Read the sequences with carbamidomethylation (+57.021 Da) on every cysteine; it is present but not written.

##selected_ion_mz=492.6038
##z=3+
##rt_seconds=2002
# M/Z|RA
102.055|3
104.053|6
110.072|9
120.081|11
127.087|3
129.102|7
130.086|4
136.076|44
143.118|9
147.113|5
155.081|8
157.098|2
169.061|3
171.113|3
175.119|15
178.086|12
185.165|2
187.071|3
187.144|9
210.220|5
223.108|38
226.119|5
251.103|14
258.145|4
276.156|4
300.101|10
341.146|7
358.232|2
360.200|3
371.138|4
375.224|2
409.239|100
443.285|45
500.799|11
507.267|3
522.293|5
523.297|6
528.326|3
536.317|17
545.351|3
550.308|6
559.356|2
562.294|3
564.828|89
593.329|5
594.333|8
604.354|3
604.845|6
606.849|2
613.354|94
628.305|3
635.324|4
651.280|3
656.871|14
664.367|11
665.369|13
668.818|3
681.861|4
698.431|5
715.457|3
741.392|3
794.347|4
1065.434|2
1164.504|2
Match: YSPGADGIAVTLRR, confident
Molecular formula: C64H106N20O20
Precursor mass error: +0.2 ppm
Matched intensity: 73%
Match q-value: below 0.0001
Precursor neutral mass: 1474.790 Da
Labelled peaks: 175.119 [y1]; 545.351 [y4]; 715.457 [y6]; 358.232 [y6 2+]; 443.285 [y8 2+]; 500.799 [y9 2+]; 536.317 [y10 2+]; 564.828 [y11 2+]; 613.354 [y12 2+]; 409.239 [y12 3+]; 656.871 [y13 2+]; 251.103 [b2]; 528.326 [y4-NH3]; 698.431 [y6-NH3]; 604.354 [y12-H2O 2+]; 604.845 [y12-NH3 2+]; 223.108 [a2]; 127.087 [int PG-CO]; 143.118 [int GI-CO]; 155.081 [int PG]; 171.113 [int GI]; 187.071 [int AD]; 226.119 [int PGA]; 341.146 [int PGAD]; 136.076 [immonium Y]

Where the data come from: In terms of species, the sample is from Cupriavidus necator H16. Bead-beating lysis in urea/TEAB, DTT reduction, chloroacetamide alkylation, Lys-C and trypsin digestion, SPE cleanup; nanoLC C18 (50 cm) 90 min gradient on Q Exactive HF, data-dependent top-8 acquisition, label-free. Experimental condition: strain: H16 (DSM 428); genome: GCA_000009285.2; material: whole cells; setting: chemostat steady state; medium: minimal medium, ammonium limitation (fructose carbon source); dilution rate: 0.20 per hour. The proteins were cleaved with trypsin. Run on Q Exactive HF, fragmented with HCD.